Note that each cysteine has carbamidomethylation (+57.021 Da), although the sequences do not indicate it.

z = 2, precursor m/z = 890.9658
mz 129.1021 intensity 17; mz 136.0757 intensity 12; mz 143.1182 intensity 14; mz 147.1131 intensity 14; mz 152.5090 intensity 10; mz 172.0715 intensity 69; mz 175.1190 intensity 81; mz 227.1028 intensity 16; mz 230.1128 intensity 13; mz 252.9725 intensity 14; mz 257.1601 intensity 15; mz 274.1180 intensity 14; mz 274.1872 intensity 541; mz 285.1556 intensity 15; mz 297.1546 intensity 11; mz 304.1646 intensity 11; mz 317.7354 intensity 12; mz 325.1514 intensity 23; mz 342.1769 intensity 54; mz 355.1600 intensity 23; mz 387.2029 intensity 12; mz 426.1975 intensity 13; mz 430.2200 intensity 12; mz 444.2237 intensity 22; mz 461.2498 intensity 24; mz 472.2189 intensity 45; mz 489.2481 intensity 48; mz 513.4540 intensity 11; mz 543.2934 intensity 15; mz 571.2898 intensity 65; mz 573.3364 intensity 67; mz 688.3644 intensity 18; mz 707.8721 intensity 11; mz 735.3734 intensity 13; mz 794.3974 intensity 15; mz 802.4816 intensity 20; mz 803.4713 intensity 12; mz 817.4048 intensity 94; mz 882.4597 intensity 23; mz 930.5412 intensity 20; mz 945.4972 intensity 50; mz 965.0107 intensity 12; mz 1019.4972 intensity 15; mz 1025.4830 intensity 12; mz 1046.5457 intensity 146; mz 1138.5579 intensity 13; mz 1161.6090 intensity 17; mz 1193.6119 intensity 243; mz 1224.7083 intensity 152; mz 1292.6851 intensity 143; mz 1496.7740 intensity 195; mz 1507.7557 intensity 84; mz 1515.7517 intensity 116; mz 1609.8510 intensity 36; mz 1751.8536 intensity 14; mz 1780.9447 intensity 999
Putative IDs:
1) GNIGFVFTKEDLADVR - 99%
Mods: none
Elemental formula: C80H125N21O25
Monoisotopic mass: 1779.9155 Da
Mass error: +0.8 ppm
Backbone bonds with an ion: 12 of 15
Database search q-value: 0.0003
Protein match: 60S acidic ribosomal protein P0 (NEMVEDRAFT_v1g237425, A7SQ36)
Organism: Nematostella vectensis
Neutral mass: 1779.917 Da
Order taken from the database: G1-N2, L12-D14
Fragment ions:
175.12 y1
274.19 y2
573.34 y5
688.36 y6
817.40 y7
945.50 y8
1046.55 y9
1193.61 y10
1292.69 y11
1496.77 y13
1609.85 y14
172.07 b2
285.16 b3
342.18 b4
489.25 b5
1507.76 b14
325.15 b4-NH3
472.22 b5-NH3
571.29 b6-NH3
257.16 a3
461.25 a5
882.46 precursor-NH3++
304.16 int GFV

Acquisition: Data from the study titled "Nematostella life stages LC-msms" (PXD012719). The sample was sourced from Nematostella vectensis. The digesting enzyme was trypsin. Instrument: Q Exactive. Fragments with a clear isotope pattern were recalculated as singly charged ions.